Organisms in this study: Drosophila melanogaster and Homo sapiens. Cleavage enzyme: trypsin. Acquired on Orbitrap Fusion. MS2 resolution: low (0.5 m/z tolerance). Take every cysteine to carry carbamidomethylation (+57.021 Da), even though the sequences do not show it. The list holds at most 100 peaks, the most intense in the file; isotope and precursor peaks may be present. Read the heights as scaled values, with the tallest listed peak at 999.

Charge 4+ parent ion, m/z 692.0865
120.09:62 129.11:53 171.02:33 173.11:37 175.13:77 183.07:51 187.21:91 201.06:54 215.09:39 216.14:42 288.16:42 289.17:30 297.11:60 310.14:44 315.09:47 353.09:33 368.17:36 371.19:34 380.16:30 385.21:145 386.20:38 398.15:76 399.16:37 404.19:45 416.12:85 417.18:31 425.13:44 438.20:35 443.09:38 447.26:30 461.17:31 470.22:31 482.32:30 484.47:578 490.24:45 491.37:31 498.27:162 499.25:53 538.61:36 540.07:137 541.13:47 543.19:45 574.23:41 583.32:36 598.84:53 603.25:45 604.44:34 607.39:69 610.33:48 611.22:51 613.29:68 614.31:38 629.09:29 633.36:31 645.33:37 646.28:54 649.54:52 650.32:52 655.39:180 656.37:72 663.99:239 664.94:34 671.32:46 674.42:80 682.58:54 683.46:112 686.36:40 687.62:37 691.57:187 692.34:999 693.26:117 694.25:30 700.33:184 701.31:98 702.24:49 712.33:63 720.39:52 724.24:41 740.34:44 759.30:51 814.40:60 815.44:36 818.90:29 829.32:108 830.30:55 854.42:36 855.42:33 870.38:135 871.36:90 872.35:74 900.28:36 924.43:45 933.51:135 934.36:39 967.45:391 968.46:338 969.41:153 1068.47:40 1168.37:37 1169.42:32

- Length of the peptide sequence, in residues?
  Residues: 24.

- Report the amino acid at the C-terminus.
  R = arginine.

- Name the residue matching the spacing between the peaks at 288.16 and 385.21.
  Peak-to-peak difference 97.05; matches proline (P), residue mass 97.05.

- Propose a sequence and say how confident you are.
  REEQKPETTNLPPDDDAESDLPIR, 0.99

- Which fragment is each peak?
  663.99 b11^2, 700.33 y6, 498.27 y4, 385.21 y3, 933.51 b16^2, 870.38 y23^3, 829.32 y7, 701.31 y6 M+1, 175.13 y1, 398.15 b3-NH3, 607.39 b10^2, 613.29 y5, 712.33 b12^2, 830.30 y7 M+1, 646.28 b17^3, 129.11 a1, 499.25 y4 M+1, 720.39 y13^2, 671.32 b5, 543.19 b4, 740.34 a6, 288.16 y2, 386.20 y3 M+1, 368.17 y3-NH3

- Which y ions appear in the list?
  y1, y2, y3, y4, y5, y6, y7, y13 and y23.

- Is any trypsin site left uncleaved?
  1 missed: after R1.